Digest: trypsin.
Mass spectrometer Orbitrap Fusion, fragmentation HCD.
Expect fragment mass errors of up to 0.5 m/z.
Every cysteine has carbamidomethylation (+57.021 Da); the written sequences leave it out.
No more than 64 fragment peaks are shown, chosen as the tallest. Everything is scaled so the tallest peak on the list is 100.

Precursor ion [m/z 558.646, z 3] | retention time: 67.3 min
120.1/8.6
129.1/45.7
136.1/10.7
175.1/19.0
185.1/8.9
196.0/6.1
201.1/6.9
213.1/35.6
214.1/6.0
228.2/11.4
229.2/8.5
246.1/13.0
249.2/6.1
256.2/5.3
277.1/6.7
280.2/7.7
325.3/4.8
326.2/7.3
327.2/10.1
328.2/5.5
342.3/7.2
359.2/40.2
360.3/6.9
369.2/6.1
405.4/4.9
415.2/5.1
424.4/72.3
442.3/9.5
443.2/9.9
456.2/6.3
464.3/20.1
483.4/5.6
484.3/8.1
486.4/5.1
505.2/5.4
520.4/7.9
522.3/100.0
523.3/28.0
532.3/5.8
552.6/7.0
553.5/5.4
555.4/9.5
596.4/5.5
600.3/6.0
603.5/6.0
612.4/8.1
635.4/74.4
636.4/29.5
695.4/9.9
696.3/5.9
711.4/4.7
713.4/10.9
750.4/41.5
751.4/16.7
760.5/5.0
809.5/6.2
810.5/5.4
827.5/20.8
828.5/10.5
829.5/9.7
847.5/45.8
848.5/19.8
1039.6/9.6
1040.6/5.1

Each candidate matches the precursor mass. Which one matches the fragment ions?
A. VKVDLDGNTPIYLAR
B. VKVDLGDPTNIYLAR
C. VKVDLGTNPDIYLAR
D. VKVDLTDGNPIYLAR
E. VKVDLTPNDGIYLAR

Pick C, VKVDLGTNPDIYLAR.

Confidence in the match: near certain
Assignments:
175.1  y1+
246.1  y2+
359.2  y3+
522.3  y4+
635.4  y5+
750.4  y6+
847.5  y7+
424.4  y7++
228.2  b2+
327.2  b3+
442.3  b4+
555.4  b5+
612.4  b6+
713.4  b7+
827.5  b8+
1039.6  b10+
520.4  b10++
342.3  y3-NH3+
695.4  b7-H2O+
809.5  b8-H2O+
136.1  imm(Y)
360.3  y3+ isotope
523.3  y4+ isotope
636.4  y5+ isotope
751.4  y6+ isotope
828.5  b8+ isotope
848.5  y7+ isotope
1040.6  b10+ isotope